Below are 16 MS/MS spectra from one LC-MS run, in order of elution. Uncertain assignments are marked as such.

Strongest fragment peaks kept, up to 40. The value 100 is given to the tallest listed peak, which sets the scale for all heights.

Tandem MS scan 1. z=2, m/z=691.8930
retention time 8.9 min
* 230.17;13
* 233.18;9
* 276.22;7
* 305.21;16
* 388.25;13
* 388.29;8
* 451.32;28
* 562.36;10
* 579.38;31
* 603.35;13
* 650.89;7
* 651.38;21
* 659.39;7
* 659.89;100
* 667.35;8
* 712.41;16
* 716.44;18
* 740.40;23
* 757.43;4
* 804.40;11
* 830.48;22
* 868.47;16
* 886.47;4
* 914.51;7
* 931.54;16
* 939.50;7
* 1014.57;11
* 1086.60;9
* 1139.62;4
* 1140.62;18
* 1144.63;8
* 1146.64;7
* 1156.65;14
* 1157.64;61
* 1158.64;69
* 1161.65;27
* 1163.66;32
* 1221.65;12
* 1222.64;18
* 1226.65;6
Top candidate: (+304.21)-M(+15.99)GHSAQK(+304.21) (55%); something else (45%)
Assigned peaks:
- y1, 451.32
- y2, 579.38
- y6, 931.54
- b5, 804.40
- y2-17, 562.36
- y6-17, 914.51
- b5-64, 740.40
- p-64^2, 659.89
- tag ion, 305.21

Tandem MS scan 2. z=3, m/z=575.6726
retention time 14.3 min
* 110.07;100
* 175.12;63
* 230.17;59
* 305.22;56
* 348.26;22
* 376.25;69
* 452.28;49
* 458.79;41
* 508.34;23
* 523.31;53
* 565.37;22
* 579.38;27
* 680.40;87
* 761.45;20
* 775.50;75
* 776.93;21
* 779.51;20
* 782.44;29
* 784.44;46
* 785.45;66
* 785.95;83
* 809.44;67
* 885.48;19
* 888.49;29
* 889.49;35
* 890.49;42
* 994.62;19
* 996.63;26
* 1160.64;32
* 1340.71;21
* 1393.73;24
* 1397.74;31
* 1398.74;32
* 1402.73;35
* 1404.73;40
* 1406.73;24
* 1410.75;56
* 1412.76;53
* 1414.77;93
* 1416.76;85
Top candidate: (+304.21)-FIDEHATK(+304.21)R (99%)
Mods: a TMTpro tag on the N-terminus and a TMTpro tag on K8; From protein: Protein disulfide-isomerase A4 (Pdia4, P08003)
Assigned peaks:
- y1, 175.12
- y4, 779.51
- y5^2, 458.79
- y6^2, 523.31
- y7, 1160.64
- b1, 452.28
- b2, 565.37
- b3, 680.40
- b4, 809.44
- Imm-H, 110.07
- tag ion, 305.22

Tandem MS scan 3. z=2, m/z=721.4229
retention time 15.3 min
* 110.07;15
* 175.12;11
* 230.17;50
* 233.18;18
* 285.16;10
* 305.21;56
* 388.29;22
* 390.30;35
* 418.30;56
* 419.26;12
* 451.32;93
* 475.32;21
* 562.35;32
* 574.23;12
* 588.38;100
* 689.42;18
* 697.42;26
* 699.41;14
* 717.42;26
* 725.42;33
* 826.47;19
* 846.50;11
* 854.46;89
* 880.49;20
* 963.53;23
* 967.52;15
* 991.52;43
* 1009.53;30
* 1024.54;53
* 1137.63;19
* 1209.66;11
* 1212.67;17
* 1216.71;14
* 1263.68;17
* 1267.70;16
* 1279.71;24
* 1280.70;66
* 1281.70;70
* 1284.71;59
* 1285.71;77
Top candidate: (+304.21)-LGSYEHK(+304.21) (99%)
Mods: a TMTpro tag on the N-terminus and a TMTpro tag on K7; From protein: Inter-alpha-trypsin inhibitor heavy chain H2 (Itih2, Q61703)
Assigned peaks:
- y1, 451.32
- y2, 588.38
- y3, 717.42
- y4, 880.49
- y5, 967.52
- y6, 1024.54
- b1, 418.30
- b2, 475.32
- b3, 562.35
- b4, 725.42
- b5, 854.46
- b6, 991.52
- y3-18, 699.41
- a1, 390.30
- a4, 697.42
- a5, 826.47
- a6, 963.53
- Imm-H, 110.07
- tag ion, 305.21

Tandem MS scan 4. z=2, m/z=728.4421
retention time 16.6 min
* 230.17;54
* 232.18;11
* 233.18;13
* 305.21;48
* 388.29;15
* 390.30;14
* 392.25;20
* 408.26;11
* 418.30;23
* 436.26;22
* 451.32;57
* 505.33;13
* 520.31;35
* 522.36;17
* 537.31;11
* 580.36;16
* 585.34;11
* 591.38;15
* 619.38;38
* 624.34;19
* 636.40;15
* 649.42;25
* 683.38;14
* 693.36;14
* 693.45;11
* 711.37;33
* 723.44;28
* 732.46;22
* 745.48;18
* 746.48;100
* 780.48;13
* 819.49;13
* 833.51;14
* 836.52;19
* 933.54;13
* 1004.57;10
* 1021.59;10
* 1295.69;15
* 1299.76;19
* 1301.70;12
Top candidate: (+304.21)-SQVGSLEK(+304.21) (95%)
Mods: a TMTpro tag on the N-terminus and a TMTpro tag on K8; From protein: MutL homolog 3 (Mlh3, A0A1Y7VMP7)
Assigned peaks:
- y1, 451.32
- y2, 580.36
- y3, 693.45
- y4, 780.48
- b1, 392.25
- b2, 520.31
- b3, 619.38
- y5-18, 819.49
- a3, 591.38
- tag ion, 305.21
Another precursor seems to contribute: (+304.21)-SQVISNAK(+304.21) (2+), giving y2 522.36, y3 636.40, y4 723.44, b4 732.46, y5 836.52, b6 933.54, b7 1004.57

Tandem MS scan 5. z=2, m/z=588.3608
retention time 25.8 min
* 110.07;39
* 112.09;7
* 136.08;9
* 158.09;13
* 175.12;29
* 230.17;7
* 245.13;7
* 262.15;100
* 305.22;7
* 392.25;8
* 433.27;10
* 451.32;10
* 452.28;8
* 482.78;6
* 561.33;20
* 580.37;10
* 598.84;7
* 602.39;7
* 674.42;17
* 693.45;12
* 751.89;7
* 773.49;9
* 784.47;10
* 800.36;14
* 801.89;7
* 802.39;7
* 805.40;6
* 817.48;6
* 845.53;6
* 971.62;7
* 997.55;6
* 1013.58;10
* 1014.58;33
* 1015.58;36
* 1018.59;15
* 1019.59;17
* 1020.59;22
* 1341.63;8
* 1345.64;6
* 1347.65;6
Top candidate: (+304.21)-SPLQSLAR (50%); something else (50%)
Assigned peaks:
- y1, 175.12
- y7, 784.47
- b1, 392.25
- b3, 602.39
- b5, 817.48
- y1-17, 158.09
- Imm-R-17, 112.09
- tag ion, 305.22

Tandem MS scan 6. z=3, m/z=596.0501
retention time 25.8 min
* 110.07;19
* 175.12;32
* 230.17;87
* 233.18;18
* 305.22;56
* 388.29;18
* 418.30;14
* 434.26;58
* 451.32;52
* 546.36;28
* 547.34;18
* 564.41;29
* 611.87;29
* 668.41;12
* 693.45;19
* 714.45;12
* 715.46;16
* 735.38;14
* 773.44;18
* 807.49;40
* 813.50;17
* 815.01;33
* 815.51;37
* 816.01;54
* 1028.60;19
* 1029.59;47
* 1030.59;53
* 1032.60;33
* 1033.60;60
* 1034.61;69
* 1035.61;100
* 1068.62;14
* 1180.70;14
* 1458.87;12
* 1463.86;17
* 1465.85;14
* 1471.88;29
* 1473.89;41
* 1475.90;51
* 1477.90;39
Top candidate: (+304.21)-ELK(+304.21)NEIK(+304.21) (99%)
Mods: a TMTpro tag on the N-terminus, a TMTpro tag on K3 and a TMTpro tag on K7; From protein: General vesicular transport factor p115 (Uso1, Q9Z1Z0)
Assigned peaks:
- y1, 451.32
- y2, 564.41
- y3, 693.45
- y4, 807.49
- b1, 434.26
- b2, 547.34
- b5^2, 611.87
- b6^2, 668.41
- tag ion, 305.22

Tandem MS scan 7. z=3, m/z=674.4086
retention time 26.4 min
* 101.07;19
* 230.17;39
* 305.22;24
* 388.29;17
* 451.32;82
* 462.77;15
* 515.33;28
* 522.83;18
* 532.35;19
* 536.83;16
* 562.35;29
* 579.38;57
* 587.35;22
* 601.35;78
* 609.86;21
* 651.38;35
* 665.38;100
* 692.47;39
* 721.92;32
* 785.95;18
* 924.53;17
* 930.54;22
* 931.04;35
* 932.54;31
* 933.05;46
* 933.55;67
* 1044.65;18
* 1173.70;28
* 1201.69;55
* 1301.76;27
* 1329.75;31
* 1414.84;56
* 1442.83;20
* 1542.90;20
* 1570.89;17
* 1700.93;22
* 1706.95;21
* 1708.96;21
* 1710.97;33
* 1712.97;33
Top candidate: (+304.21)-GSLRQSPLEGLQK(+304.21) (65%); something else (35%)
Assigned peaks:
- y1, 451.32
- y2, 579.38
- y3, 692.47
- b3, 562.35
- b6, 933.55
- b10, 1329.75
- b10^2, 665.38
- b11, 1442.83
- b11^2, 721.92
- b12, 1570.89
- b12^2, 785.95
- a10, 1301.76
- a11, 1414.84
- a12, 1542.90
- Imm-Q, 101.07
- tag ion, 305.22

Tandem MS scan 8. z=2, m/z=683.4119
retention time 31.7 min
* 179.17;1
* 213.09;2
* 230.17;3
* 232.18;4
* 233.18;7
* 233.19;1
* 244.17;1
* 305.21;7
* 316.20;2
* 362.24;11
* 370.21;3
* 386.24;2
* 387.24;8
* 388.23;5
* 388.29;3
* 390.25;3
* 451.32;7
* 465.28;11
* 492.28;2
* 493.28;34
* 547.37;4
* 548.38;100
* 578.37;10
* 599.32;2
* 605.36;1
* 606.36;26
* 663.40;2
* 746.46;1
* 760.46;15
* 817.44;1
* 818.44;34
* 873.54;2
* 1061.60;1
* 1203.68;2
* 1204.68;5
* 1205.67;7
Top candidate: (+304.21)-GMLPDPK(+304.21) (99%)
Mods: a TMTpro tag on the N-terminus and a TMTpro tag on K7
Assigned peaks:
- y1, 451.32
- y2, 548.38
- y3, 663.40
- y4, 760.46
- y5, 873.54
- b1, 362.24
- b2, 493.28
- b3, 606.36
- b5, 818.44
- a2, 465.28
- a3, 578.37
- int(PD), 213.09
- tag ion, 305.21

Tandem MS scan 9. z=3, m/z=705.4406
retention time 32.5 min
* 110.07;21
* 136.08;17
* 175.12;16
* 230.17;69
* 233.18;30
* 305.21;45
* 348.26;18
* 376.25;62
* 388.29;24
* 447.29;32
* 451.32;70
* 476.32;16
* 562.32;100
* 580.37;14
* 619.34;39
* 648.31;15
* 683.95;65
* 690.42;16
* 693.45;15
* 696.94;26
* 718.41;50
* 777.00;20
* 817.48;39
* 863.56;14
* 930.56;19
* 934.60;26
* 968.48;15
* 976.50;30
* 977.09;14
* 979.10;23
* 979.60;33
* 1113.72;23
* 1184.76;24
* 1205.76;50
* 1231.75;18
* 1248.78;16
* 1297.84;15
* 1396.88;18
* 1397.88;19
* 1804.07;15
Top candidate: (+304.21)-LNADVLK(+304.21)TAEK(+304.21) (70%); something else (30%)
Assigned peaks:
- y1, 451.32
- y2, 580.37
- y5, 1184.76
- y6, 1297.84
- b4, 718.41
- b5, 817.48
- b6, 930.56
- a4, 690.42
- tag ion, 305.21

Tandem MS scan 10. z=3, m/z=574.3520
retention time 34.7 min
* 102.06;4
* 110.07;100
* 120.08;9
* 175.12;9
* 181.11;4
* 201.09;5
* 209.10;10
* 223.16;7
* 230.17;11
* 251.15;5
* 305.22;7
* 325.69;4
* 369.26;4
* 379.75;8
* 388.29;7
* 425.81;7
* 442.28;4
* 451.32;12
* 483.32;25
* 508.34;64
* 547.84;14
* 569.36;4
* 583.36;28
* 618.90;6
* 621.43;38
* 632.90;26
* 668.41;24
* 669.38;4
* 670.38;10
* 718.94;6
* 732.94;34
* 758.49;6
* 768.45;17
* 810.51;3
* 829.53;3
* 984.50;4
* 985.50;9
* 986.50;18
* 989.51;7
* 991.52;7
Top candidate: none found

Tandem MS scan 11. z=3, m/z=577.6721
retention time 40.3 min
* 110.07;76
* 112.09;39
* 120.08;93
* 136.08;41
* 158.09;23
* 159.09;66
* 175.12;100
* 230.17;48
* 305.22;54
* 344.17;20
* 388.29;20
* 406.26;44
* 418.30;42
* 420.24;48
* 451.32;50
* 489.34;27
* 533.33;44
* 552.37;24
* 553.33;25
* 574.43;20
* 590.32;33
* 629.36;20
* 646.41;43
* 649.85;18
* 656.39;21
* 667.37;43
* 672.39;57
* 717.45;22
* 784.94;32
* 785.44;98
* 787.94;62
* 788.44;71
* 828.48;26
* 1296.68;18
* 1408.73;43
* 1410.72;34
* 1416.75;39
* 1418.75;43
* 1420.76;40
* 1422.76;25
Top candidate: (+304.21)-IAREEGVPTLWR (90%); (+304.21)-DLLFRDDTK(+304.21) (5%)
Mods: a TMTpro tag on the N-terminus; From protein: Mitochondrial 2-oxoglutarate/malate carrier protein (Slc25a11, Q9CR62)
Assigned peaks under the best match:
- y1, 175.12
- y5, 672.39
- y7, 828.48
- b1, 418.30
- b2, 489.34
- b9^2, 629.36
- y1-17, 158.09
- y2-17, 344.17
- y11-17, 1296.68
- Imm-R-17, 112.09
- Imm-W, 159.09
- tag ion, 305.22

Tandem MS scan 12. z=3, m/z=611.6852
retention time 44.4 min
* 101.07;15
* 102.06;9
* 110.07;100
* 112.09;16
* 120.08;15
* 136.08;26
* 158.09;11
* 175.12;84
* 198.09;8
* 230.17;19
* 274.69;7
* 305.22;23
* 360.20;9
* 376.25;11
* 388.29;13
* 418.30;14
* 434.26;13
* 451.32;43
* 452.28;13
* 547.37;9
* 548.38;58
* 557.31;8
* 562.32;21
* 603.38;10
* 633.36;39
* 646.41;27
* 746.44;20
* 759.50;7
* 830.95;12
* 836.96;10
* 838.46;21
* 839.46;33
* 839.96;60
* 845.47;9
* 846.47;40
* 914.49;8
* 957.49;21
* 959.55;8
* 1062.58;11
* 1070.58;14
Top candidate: (+304.21)-EQALLSQELWRR (90%)
Mods: a TMTpro tag on the N-terminus; From protein: Hydroxyproline dehydrogenase (Prodh2, Q8VCZ9)
Assigned peaks:
- y1, 175.12
- b1, 434.26
- b2, 562.32
- b3, 633.36
- b4, 746.44
- y1-17, 158.09
- y7-17, 957.49
- y8-17, 1070.58
- Imm-Q, 101.07
- Imm-E, 102.06
- Imm-R-17, 112.09
- tag ion, 305.22

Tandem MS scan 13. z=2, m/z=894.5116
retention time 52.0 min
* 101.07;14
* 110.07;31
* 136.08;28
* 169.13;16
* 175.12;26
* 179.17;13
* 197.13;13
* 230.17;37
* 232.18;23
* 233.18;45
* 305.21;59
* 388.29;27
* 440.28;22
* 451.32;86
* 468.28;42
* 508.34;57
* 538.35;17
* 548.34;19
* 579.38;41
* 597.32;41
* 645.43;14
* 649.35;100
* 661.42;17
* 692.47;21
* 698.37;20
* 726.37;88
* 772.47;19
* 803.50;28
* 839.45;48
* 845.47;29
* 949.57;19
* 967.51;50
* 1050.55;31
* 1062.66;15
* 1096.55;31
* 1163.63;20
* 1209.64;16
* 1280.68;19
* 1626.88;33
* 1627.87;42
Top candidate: (+304.21)-EYEAAVEQLK(+304.21) (50%); (+304.21)-EYEAAVELQK(+304.21) (10%); something else (40%)
Assigned peaks under the best match:
- y1, 451.32
- y3, 692.47
- y7, 1062.66
- b2, 597.32
- b3, 726.37
- b6, 967.51
- b7, 1096.55
- y4-18, 803.50
- a3, 698.37
- Imm-Q, 101.07
- Imm-Y, 136.08
- tag ion, 305.21

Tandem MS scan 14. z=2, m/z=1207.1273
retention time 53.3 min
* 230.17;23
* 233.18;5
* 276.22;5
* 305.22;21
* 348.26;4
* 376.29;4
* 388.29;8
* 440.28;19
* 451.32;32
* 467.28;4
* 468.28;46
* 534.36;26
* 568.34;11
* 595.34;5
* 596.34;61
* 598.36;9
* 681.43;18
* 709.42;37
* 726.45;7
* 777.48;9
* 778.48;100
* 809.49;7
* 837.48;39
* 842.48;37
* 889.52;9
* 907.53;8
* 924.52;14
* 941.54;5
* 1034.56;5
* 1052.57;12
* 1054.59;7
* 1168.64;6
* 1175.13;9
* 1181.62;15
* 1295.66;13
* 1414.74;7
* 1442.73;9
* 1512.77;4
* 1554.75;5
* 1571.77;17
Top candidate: (+304.21)-YQLQSQENFEPFM(+15.99)K(+304.21) (99%)
Mods: a TMTpro tag on the N-terminus, oxidation on M13 and a TMTpro tag on K14; From protein: Fatty acid-binding protein, liver (Fabp1, P12710)
Assigned peaks:
- y1, 451.32
- y2, 598.36
- y4, 842.48
- b1, 468.28
- b2, 596.34
- b3, 709.42
- b4, 837.48
- b5, 924.52
- b6, 1052.57
- b7, 1181.62
- b8, 1295.66
- b9, 1442.73
- b10, 1571.77
- y2-64, 534.36
- y4-64, 778.48
- y5-64, 907.53
- y6-64, 1054.59
- y7-64, 1168.64
- y10-64, 1512.77
- b6-18, 1034.56
- b10-17, 1554.75
- a1, 440.28
- a2, 568.34
- a3, 681.43
- a4, 809.49
- a9, 1414.74
- p-64^2, 1175.13
- tag ion, 305.22

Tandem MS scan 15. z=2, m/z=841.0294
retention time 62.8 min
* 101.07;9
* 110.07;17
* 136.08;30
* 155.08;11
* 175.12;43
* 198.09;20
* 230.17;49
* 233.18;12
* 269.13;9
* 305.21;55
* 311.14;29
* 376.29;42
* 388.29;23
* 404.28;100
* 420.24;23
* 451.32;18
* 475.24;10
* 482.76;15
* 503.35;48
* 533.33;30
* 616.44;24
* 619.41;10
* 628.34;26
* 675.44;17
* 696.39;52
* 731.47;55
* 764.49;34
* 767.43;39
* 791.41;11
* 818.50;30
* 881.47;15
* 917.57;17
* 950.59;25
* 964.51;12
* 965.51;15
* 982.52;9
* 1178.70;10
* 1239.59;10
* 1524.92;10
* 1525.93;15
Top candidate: (+304.21)-VVLDSVK(+304.21)LEA (90%)
Mods: a TMTpro tag on the N-terminus and a TMTpro tag on K7; From protein: Tubulin-specific chaperone A (Tbca, P48428)
Assigned peaks:
- y4, 764.49
- y6, 950.59
- y8, 1178.70
- b1, 404.28
- b2, 503.35
- b3, 616.44
- b4, 731.47
- b5, 818.50
- b6, 917.57
- b7^2, 675.44
- a1, 376.29
- int(SVK(+304.21)), 619.41
- tag ion, 305.21

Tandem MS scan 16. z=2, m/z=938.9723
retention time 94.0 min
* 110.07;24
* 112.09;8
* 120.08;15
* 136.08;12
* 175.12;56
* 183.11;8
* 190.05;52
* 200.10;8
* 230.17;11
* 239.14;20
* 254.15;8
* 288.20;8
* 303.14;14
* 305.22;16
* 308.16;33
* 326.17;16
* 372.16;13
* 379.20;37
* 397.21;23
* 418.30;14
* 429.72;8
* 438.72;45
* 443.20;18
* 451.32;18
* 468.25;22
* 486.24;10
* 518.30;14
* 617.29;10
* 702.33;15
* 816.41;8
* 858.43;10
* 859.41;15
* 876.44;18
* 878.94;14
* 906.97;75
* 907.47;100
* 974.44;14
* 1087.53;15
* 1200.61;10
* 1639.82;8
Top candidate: (+42.01)-M(+15.99)ISAAQLLDELMGRDR (90%)
Mods: acetylation on the N-terminus and oxidation on M1; From protein: Luc7-like protein 3 (Luc7l3, Q5SUF2)
Assigned peaks:
- y1, 175.12
- y7, 876.44
- b1, 190.05
- b2, 303.14
- y4-17, 486.24
- y5-17, 617.29
- y7-18, 858.43
- y7-17, 859.41
- y8-17, 974.44
- y9-17, 1087.53
- y10-17, 1200.61
- b2-64, 239.14
- b3-64, 326.17
- b3-18, 372.16
- b4-64, 397.21
- b4-18, 443.20
- b5-64, 468.25
- p-64^2, 906.97
- Imm-R-17, 112.09
- p-64^2 M+1, 907.47

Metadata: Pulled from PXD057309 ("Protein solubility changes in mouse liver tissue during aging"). Material from Mus musculus was analysed. Conditions of this sample: run type: fraction series; material: liver; fraction: 48. Enzymatic digestion was performed using trypsin. MS instrument: Orbitrap Exploris 480 | fragmentation: HCD.